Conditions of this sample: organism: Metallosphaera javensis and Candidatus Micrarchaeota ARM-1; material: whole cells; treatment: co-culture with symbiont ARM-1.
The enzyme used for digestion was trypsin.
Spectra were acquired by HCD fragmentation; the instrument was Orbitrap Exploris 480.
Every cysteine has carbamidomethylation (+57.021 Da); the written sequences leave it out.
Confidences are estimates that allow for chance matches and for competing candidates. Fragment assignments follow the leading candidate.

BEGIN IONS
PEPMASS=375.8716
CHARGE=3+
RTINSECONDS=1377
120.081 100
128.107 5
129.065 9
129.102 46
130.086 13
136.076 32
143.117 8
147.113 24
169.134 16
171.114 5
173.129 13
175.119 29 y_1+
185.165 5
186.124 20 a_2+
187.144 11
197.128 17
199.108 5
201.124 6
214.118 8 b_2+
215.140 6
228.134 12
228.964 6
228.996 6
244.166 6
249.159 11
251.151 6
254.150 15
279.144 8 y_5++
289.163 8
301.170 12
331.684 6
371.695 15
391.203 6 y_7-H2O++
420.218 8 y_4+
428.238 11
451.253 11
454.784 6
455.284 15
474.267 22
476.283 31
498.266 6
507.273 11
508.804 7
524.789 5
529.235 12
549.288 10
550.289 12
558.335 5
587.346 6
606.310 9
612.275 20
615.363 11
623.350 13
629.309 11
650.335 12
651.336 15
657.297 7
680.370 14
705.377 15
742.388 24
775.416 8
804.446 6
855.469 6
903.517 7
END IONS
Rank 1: NVIELHGTSR
How sure: favoured, 75%